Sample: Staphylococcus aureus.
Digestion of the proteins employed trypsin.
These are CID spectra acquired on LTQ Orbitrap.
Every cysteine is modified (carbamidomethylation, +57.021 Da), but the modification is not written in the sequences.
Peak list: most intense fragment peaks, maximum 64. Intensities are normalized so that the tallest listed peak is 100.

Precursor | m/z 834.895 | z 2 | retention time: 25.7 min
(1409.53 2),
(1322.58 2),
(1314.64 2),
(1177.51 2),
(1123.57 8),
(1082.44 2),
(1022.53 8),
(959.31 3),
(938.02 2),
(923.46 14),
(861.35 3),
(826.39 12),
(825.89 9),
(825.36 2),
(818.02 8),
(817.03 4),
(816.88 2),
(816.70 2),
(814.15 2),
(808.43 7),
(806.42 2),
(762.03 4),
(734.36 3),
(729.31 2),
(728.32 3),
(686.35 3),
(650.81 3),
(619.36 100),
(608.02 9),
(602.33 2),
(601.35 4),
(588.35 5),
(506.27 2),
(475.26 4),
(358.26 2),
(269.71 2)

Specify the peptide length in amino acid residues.
Residue count: 16.

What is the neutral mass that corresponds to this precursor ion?
It is 1667.775 Da, since (m/z − 1.00728) × 2 gives that value.

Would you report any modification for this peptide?
No.

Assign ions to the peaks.
- y4+, 475.26
- y5+, 588.35
- b8-H2O+, 728.32
- b8-NH3+, 729.31
- y14++, 734.36
- y7+, 808.43
- parent-H2O++, 825.89
- parent-NH3++, 826.39
- y8+, 923.46
- y9+, 1022.53
- y10+, 1123.57
- b12-NH3+, 1177.51
- b13+, 1322.58

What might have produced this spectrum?
SNTGDATVDGYIQTAR
Assignment confidence: confident, 99%
Other candidates: none

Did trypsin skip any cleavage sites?
No, none.

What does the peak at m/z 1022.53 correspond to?
That peak, m/z 1022.53, is y9+: the last 9 residues (VDGYIQTAR), charge 1+.

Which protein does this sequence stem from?
Lipoteichoic acid synthase (ltaS, Q99VQ4), residues 431 to 446.

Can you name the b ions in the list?
b13.